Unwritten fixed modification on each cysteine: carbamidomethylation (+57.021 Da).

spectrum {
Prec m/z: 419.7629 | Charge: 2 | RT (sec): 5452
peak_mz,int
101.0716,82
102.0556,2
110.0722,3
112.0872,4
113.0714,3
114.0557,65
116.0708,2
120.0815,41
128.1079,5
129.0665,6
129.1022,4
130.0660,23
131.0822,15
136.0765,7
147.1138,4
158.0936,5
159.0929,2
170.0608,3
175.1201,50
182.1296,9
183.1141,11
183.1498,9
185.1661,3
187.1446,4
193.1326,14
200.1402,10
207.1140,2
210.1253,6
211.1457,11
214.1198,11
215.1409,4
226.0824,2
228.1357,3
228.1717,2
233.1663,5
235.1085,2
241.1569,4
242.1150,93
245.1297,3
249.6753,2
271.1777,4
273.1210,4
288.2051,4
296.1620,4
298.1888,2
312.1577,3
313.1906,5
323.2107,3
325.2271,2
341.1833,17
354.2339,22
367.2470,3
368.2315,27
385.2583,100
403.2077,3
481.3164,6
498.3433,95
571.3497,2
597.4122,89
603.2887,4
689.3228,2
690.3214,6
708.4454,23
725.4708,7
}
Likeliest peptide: [+42.0106]-AQVLPIR (0.99)
Modifications: acetylation on the N-terminus | Calculated mass: 837.5072 Da | Precursor error: +4.8 ppm | Explained intensity: 74% | Backbone bonds with an ion: 6 of 6 | Source protein: Clathrin heavy chain (100233163, B7XFU6) | Residues: 2-8 | Species: Bombyx mori
Ion assignments: 101.0716 = immonium Q, 112.0872 = immonium R-NH3, 114.0557 = b1, 158.0936 = y1-NH3, 175.1201 = y1, 183.1498 = internal-LP-CO, 200.1402 = internal-QV-CO, 211.1457 = internal-LP, 214.1198 = a2, 228.1357 = internal-QV, 242.1150 = b2, 249.6753 = y4 2+, 271.1777 = y2-NH3, 288.2051 = y2, 313.1906 = a3, 341.1833 = b3, 367.2470 = y3-H2O, 368.2315 = y3-NH3, 385.2583 = y3, 481.3164 = y4-NH3, 498.3433 = y4, 597.4122 = y5, 708.4454 = y6-NH3, 725.4708 = y6

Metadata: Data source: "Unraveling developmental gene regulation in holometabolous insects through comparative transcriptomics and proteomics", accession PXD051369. Sample from Bombyx mori. Sample conditions: material: whole animal; time: egg, freshly laid (white); stage: egg. Peptides were produced with trypsin as the protease. MS2 spectra: HCD, acquired on Orbitrap Exploris 480.